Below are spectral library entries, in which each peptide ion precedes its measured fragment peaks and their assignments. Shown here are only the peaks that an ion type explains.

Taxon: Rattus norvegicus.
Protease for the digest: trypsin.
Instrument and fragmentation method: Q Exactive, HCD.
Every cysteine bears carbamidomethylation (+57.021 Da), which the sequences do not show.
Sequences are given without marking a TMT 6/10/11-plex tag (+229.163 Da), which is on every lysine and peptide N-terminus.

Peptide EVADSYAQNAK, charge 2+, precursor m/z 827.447
136.076:0.05 Y immonium
171.113:0.02 int. VA
230.170:1.00 cleaved tag
235.108:0.01 int. YA
331.218:0.28 a1
359.213:0.77 b1
376.276:0.42 y1
430.286:0.18 a2
447.312:0.30 y2
458.281:0.35 b2
501.325:0.06 a3
529.318:0.20 b3
544.329:0.02 y3-NH3
561.356:0.36 y3
644.345:0.83 b4
671.404:0.01 y4-H2O
672.386:0.07 y4-NH3
689.414:0.16 y4
703.385:0.02 a5
713.367:0.06 b5-H2O
731.376:0.28 b5
760.451:0.25 y5
818.442:0.11 parent-H2O(2+)
818.935:0.19 parent-NH3(2+)
866.441:0.10 a6
876.432:0.10 b6-H2O
894.441:0.23 b6
923.514:0.10 y6
937.480:0.02 a7
965.475:0.22 b7
992.540:0.02 y7-H2O
993.515:0.04 y7-NH3
1010.547:0.41 y7
1065.539:0.02 a8
1093.535:0.15 b8
1125.576:0.14 y8
1179.582:0.07 y9-NH3
1196.610:0.25 y9
1207.578:0.14 b9
1278.617:0.10 b10
1295.673:0.18 y10
Confidence: 0.99

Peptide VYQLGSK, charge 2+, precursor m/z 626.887
101.071:0.05 Q immonium
136.076:0.06 Y immonium
230.170:1.00 cleaved tag
292.129:0.06 int. YQ
301.244:0.37 a1
329.238:0.48 b1
376.276:0.16 y1
463.307:0.12 y2
492.302:0.22 b2
520.329:0.37 y3
592.365:0.09 a3
617.882:0.03 parent-H2O(2+)
618.373:0.05 parent-NH3(2+)
620.360:0.35 b3
633.413:0.30 y4
705.449:0.06 a4
733.444:0.15 b4
743.461:0.04 y5-H2O
744.446:0.07 y5-NH3
761.472:0.13 y5
790.465:0.08 b5
849.502:0.03 a6
877.503:0.04 b6
906.521:0.02 y6-H2O
924.534:0.40 y6
Confidence: 0.99